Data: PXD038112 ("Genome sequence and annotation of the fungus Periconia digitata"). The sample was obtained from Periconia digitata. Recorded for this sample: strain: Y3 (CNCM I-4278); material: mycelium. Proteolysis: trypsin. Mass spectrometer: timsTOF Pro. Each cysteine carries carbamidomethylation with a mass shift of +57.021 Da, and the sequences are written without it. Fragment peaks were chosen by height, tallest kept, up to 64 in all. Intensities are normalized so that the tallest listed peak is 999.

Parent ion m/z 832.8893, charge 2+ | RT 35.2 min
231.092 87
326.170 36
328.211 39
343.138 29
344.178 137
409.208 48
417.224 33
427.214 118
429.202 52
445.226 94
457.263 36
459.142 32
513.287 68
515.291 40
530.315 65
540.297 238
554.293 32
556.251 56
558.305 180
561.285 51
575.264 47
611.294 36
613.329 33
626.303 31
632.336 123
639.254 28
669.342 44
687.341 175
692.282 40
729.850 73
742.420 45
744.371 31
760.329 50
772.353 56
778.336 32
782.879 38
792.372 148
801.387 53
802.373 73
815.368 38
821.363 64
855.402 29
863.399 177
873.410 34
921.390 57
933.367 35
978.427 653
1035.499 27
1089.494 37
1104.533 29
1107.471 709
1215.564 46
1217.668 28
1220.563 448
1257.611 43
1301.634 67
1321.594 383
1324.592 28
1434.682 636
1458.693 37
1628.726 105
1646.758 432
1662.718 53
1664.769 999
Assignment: TELTLEDACADLWK (99%)
Modifications: only the fixed ones
Precursor mass error: -7.4 ppm
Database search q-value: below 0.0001
Protein: NAD-dependent epimerase/dehydratase domain-containing protein (PDIGIT_LOCUS1920, A0A9W4XKY6)
Protein positions: 402-415
Protein's organism: Periconia digitata
Observed mass: 1663.764 Da
Peaks accounted for:
231.092 87 b2
326.170 36 b3-H2O
328.211 39 unknown
343.138 29 unknown
344.178 137 b3
409.208 48 unknown
417.224 33 unknown
427.214 118 b4-H2O
429.202 52 unknown
445.226 94 b4
457.263 36 int(ELTL)
459.142 32 unknown
513.287 68 unknown
515.291 40 unknown
530.315 65 a5
540.297 238 b5-H2O
554.293 32 unknown
556.251 56 unknown
558.305 180 b5
561.285 51 unknown
575.264 47 unknown
611.294 36 unknown
613.329 33 unknown
626.303 31 unknown
632.336 123 y5
639.254 28 unknown
669.342 44 b6-H2O
687.341 175 b6
692.282 40 unknown
729.850 73 unknown
742.420 45 unknown
744.371 31 unknown
760.329 50 unknown
772.353 56 unknown
778.336 32 unknown
782.879 38 unknown
792.372 148 y6
801.387 53 unknown
802.373 73 b7
815.368 38 unknown
821.363 64 unknown
855.402 29 b8-H2O
863.399 177 y7
873.410 34 b8
921.390 57 unknown
933.367 35 unknown
978.427 653 y8
1035.499 27 unknown
1089.494 37 unknown
1104.533 29 unknown
1107.471 709 y9
1215.564 46 unknown
1217.668 28 unknown
1220.563 448 y10
1257.611 43 unknown
1301.634 67 unknown
1321.594 383 y11
1324.592 28 unknown
1434.682 636 y12
1458.693 37 unknown
1628.726 105 unknown
1646.758 432 unknown
1662.718 53 unknown
1664.769 999 prec